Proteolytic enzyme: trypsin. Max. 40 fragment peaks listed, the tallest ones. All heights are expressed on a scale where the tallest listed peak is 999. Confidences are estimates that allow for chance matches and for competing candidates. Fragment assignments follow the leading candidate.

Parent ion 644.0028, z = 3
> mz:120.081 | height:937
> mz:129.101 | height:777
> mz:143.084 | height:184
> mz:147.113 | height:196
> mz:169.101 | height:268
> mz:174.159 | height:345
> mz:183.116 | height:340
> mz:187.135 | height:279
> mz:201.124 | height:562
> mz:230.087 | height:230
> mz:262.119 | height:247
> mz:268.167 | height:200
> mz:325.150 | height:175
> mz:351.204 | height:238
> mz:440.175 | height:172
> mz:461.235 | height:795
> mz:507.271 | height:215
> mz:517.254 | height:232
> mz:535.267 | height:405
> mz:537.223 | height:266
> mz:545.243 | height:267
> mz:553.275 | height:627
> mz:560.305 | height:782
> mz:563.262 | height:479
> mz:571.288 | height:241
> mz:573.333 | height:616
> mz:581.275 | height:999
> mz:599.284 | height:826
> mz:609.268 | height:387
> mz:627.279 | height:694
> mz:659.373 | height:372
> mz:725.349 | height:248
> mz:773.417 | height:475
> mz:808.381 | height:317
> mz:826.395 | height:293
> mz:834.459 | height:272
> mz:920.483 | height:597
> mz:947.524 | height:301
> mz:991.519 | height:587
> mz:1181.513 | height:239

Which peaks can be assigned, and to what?
147.113 y_1
461.235 y_4
560.305 y_5
659.373 y_6
773.417 y_7
920.483 y_8
991.519 y_9
725.349 b_7
826.395 b_8
129.101 y_1-H2O
325.150 b_3-H2O
440.175 b_4-H2O
808.381 b_8-H2O
201.124 a_2
262.119 internal FN
268.167 internal PAV
120.081 imm(F)

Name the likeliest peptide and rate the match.
EVNDPAVTIAFNVVGQEK, probability 0.99

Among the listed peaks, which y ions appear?
y1, y4, y5, y6, y7, y8 and y9.

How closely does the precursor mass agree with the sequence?
+1.1 ppm, based on a calculated m/z of 644.0021.

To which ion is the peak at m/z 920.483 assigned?
The ion y_8 accounts for m/z 920.483: the last 8 residues (FNVVGQEK), charge 1+.

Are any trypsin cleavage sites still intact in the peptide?
None present.